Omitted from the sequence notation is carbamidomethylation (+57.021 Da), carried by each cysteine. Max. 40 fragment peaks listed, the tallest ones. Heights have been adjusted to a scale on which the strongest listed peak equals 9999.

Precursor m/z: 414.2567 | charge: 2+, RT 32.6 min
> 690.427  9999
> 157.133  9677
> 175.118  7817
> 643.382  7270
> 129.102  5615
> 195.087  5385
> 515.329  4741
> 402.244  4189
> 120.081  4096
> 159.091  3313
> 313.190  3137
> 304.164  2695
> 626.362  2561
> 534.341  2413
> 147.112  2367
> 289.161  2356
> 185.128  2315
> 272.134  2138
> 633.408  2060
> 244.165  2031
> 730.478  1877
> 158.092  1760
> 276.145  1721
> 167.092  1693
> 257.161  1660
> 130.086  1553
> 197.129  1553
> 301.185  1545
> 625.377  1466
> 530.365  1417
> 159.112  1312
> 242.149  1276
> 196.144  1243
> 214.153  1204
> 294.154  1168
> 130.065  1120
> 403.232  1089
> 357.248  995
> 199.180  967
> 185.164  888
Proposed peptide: AIQIINR
Probability correct: 99%
Mods: none | Monoisotopic mass: 826.5025 Da | Precursor mass error: -4.4 ppm | Share of listed intensity explained: 42% | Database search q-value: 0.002 | Protein: Serine/threonine-protein kinase mTOR (Mtor, Q9JLN9) | Position in protein: 2497-2503 | Taxon: Mus musculus | Neutral mass: 826.499 Da | Order not fixed by the main ion series: A1-I2
Fragment matches:
157.133: a2+
158.092: y1-NH3+
175.118: y1+
185.128: b2+
214.153: IQ-CO internal
242.149: IQ internal
272.134: y2-NH3+
289.161: y2+
402.244: y3+
515.329: y4+
626.362: y5-NH3+
643.382: y5+
Apparently also in the isolation window: HGVFLVR, charge 2, m/z 414.25; its peaks: b2+ 195.087, b3+ 294.154, y4+ 534.341, y5+ 633.408, y6+ 690.427

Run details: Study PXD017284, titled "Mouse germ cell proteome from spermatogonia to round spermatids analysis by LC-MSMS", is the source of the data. Material from Mus musculus was analysed. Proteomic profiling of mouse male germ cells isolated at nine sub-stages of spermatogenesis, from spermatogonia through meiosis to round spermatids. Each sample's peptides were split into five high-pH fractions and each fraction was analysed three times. The protease used was trypsin. MS2 spectra: HCD, acquired on Q Exactive HF.